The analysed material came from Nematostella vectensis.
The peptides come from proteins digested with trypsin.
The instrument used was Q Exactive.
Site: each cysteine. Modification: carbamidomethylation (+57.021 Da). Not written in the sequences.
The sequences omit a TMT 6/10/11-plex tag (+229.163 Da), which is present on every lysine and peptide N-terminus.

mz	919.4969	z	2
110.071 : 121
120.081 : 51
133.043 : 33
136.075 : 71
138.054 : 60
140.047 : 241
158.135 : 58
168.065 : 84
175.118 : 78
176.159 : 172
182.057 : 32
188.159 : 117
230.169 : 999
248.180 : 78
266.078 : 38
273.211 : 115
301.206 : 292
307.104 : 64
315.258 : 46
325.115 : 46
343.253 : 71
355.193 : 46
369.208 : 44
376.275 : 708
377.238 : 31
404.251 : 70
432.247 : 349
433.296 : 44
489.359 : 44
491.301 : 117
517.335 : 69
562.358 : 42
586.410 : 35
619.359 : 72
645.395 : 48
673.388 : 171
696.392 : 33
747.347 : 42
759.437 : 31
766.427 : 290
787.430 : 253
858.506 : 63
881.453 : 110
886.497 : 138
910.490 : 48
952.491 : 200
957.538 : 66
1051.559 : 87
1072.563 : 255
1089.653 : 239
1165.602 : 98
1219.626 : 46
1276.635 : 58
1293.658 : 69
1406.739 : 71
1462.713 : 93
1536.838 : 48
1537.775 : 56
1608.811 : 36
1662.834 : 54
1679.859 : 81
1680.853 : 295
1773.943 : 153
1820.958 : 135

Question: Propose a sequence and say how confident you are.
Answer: AMLQNVADFQDK - 99%

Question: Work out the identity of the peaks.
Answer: 376.275 -> y1 | 491.301 -> y2 | 619.359 -> y3 | 766.427 -> y4 | 881.453 -> y5 | 952.491 -> y6 | 1051.559 -> y7 | 1165.602 -> y8 | 1293.658 -> y9 | 1406.739 -> y10 | 1537.775 -> y11 | 301.206 -> b1 | 432.247 -> b2 | 673.388 -> b4 | 787.430 -> b5 | 886.497 -> b6 | 957.538 -> b7 | 1072.563 -> b8 | 1219.626 -> b9 | 1462.713 -> b11 | 1276.635 -> y9-17 | 273.211 -> a1 | 404.251 -> a2 | 517.335 -> a3 | 645.395 -> a4 | 759.437 -> a5 | 858.506 -> a6 | 910.490 -> prec-18(2+) | 120.081 -> Imm-F | 230.169 -> intact tag

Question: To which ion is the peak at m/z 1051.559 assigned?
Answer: Ion y7 is the peak at m/z 1051.559: the last 7 residues (VADFQDK), charge 1+.

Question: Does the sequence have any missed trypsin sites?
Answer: No site was missed.

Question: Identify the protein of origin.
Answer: Uncharacterized protein (NEMVEDRAFT_v1g223075, A7T6N1), residues 182 to 193.

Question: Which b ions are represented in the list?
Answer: b1, b2, b4, b5, b6, b7, b8, b9 and b11.